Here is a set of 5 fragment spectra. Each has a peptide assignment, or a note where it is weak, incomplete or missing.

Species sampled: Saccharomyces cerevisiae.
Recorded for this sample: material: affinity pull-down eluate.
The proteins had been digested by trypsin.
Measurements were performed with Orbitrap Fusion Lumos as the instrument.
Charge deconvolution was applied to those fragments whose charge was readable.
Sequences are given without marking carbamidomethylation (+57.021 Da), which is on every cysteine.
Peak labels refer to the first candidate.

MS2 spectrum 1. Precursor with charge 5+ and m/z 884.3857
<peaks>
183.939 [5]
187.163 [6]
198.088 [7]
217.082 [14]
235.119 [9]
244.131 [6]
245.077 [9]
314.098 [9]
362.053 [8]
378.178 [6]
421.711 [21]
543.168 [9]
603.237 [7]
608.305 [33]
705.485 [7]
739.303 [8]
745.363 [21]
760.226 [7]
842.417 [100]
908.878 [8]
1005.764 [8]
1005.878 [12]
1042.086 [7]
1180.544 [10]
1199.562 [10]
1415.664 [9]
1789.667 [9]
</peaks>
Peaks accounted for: 608.305 (y6) | 745.363 (y7 +H) | 842.417 (y8 +P) | 421.711 (y8^2) | 1199.562 (y11 +DEL) | 217.082 (b2 +ES) | 314.098 (b3-H2O) | 543.168 (b5-H2O) | 235.119 (PH internal) | 244.131 (DK internal) | 245.077 (DE internal)
Hits:
#1 ESDDNM(+15.99)SLNSDRDESISESYDKLEDINTDELPHGGEAFK (0.60)

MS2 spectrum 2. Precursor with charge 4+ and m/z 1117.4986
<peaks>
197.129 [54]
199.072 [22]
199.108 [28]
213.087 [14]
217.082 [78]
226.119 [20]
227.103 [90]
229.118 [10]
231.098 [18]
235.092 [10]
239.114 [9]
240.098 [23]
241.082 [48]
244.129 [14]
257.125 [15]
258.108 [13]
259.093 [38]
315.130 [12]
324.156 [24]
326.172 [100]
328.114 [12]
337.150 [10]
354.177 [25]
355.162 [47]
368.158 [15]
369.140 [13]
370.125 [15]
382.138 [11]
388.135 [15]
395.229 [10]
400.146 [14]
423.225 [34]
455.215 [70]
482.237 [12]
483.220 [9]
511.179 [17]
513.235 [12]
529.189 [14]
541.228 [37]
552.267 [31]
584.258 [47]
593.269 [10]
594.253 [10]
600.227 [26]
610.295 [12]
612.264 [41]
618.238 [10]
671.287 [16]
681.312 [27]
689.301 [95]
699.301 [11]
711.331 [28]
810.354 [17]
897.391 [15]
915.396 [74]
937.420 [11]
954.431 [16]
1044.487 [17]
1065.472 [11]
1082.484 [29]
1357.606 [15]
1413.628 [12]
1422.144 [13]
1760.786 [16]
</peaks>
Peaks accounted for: 235.092 (y2 +ES) | 689.301 (y6) | 915.396 (y8 +PE) | 217.082 (b2 +ES) | 618.238 (b6) | 1760.786 (b16) | 1357.606 (b24^2) | 671.287 (y6-H2O) | 897.391 (y8-H2O) | 199.072 (b2-H2O) | 400.146 (b4-H2O) | 529.189 (b5-H2O) | 600.227 (b6-H2O) | 699.301 (b7-H2O) | 240.098 (GEA-H2O internal) | 258.108 (GEA internal) | 315.130 (EQG internal) | 324.156 (PEP internal) | 326.172 (VPE internal) | 337.150 (QPE-H2O internal) | 354.177 (PQQ internal) | 355.162 (QPE internal) | 370.125 (EEE-H2O internal) | 388.135 (EEE internal) | 423.225 (VPEP internal) | 455.215 (EPVE internal) | 482.237 (PQQQ internal) | 483.220 (EQQP internal) | 541.228 (PEQGE internal) | 552.267 (PEPVE internal) | 584.258 (PVEEE internal) | 610.295 (PQQQQ internal) | 612.264 (PEQGEA internal) | 681.312 (PEPVEE internal)
Hits:
#1 ESNSEAVEAEKKEEEAPQQQQSEQQPEQGEAVPEPVEEES (0.60)

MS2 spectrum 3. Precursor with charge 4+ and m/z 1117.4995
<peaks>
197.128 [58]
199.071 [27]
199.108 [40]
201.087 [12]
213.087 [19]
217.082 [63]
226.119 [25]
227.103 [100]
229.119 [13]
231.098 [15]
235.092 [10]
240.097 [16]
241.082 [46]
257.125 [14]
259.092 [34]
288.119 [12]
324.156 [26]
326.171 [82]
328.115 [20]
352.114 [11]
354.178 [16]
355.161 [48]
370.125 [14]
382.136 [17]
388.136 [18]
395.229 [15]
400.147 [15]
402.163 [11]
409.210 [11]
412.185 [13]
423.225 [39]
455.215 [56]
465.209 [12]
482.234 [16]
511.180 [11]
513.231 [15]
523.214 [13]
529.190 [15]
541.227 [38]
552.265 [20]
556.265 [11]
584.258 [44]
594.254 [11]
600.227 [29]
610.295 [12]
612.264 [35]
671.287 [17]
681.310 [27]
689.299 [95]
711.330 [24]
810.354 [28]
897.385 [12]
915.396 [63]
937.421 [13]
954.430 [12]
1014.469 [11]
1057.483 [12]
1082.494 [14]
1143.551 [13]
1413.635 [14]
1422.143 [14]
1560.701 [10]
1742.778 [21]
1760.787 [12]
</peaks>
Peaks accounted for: 235.092 (y2 +ES) | 689.299 (y6) | 915.396 (y8 +PE) | 1014.469 (y9 +V) | 217.082 (b2 +ES) | 1560.701 (b14) | 1760.787 (b16 +EA) | 1057.483 (b19^2 +PQQ) | 671.287 (y6-H2O) | 897.385 (y8-H2O) | 199.071 (b2-H2O) | 400.147 (b4-H2O) | 529.190 (b5-H2O) | 600.227 (b6-H2O) | 1413.635 (b13-H2O) | 1742.778 (b16-H2O) | 288.119 (SEA internal) | 324.156 (PEP internal) | 326.171 (VPE internal) | 354.178 (PQQ internal) | 355.161 (QPE internal) | 370.125 (EEE-H2O internal) | 388.136 (EEE internal) | 402.163 (NSEA internal) | 412.185 (PEQG internal) | 423.225 (VPEP internal) | 455.215 (EPVE internal) | 482.234 (PQQQ internal) | 541.227 (PEQGE internal) | 552.265 (PEPVE internal) | 584.258 (PVEEE internal) | 610.295 (PQQQQ internal) | 612.264 (PEQGEA internal) | 681.310 (PEPVEE internal)
Hits:
#1 ESNSEAVEAEKKEEEAPQQQQSEQQPEQGEAVPEPVEEES (0.60)

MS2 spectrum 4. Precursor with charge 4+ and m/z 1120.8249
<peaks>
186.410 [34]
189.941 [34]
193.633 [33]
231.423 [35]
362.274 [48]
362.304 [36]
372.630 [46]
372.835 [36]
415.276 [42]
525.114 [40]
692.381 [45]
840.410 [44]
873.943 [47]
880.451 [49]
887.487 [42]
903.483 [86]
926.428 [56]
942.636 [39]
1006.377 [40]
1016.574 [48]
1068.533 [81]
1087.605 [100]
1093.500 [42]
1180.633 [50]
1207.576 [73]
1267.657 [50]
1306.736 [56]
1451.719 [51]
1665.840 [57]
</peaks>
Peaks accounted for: nothing assigned
Hits: none found

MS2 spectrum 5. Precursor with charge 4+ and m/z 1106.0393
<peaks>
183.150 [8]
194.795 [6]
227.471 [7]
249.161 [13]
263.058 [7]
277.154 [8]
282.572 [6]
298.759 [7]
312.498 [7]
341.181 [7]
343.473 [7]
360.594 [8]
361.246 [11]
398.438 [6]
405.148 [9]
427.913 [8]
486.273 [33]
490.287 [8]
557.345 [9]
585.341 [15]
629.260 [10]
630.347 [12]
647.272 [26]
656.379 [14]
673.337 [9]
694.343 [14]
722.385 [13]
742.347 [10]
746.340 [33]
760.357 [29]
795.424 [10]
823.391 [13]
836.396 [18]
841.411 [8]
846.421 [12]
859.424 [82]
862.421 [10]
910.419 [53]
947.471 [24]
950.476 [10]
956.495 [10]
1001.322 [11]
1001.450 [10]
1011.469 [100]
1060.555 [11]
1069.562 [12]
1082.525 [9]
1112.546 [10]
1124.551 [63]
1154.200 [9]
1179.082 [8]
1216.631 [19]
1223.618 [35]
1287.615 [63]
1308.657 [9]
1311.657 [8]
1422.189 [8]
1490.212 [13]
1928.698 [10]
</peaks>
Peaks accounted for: 361.246 (y3 +TLK) | 490.287 (y4 +E) | 694.343 (y6 +GM(+15.99)) | 823.391 (y7 +E) | 910.419 (y8 +S) | 1011.469 (y9 +T) | 1124.551 (y10 +L) | 1287.615 (y11 +Y) | 846.421 (y14^2 +QYL) | 647.272 (b6) | 760.357 (b7 +I) | 859.424 (b8 +V) | 1069.562 (b10 +PL) | 1216.631 (b11 +F) | 630.347 (y6-CH4SO) | 947.471 (y9-CH4SO) | 1060.555 (y10-CH4SO) | 1223.618 (y11-CH4SO) | 629.260 (b6-H2O) | 742.347 (b7-H2O) | 795.424 (b8-CH4SO) | 841.411 (b8-H2O) | 249.161 (YL-CO internal) | 277.154 (YL internal) | 341.181 (PDK internal) | 405.148 (GM(+15.99)AE internal) | 486.273 (PLFQ internal) | 585.341 (PLFQV internal) | 656.379 (PLFQVA internal) | 673.337 (PDKGFQ internal)
Hits:
#1 IGM(+15.99)AEEIVPLFQVAWNDAANPDKGFQYLYLTSEGM(+15.99)ETLK (0.90)
Modifications: oxidation on M3 and oxidation on M35 | Bond coverage: 14 of 38 | Taxon: Saccharomyces cerevisiae | Order taken from the database: I1-E6, P9-L10, Q12-F25, Q26-L28, G34-M35, T37-K39